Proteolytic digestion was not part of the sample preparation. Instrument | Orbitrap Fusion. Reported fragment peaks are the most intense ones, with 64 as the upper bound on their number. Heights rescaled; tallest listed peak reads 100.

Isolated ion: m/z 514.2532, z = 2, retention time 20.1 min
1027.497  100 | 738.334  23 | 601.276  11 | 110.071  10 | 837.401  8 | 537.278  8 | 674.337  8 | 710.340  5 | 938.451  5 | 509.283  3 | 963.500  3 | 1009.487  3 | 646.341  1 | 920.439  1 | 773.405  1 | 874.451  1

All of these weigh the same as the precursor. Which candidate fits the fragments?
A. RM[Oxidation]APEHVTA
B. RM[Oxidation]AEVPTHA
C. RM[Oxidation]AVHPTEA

(A)
Count of matched b and y ions: 4 for A, 1 for B and 1 for C.

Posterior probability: 99%
Peak identities: [(110.071, "immonium H"), (537.278, "b5-64"), (601.276, "b5"), (674.337, "b6-64"), (710.340, "a6"), (738.334, "b6"), (773.405, "b7-64"), (837.401, "b7"), (874.451, "b8-64"), (920.439, "b8-18"), (938.451, "b8"), (1027.497, "precursor")]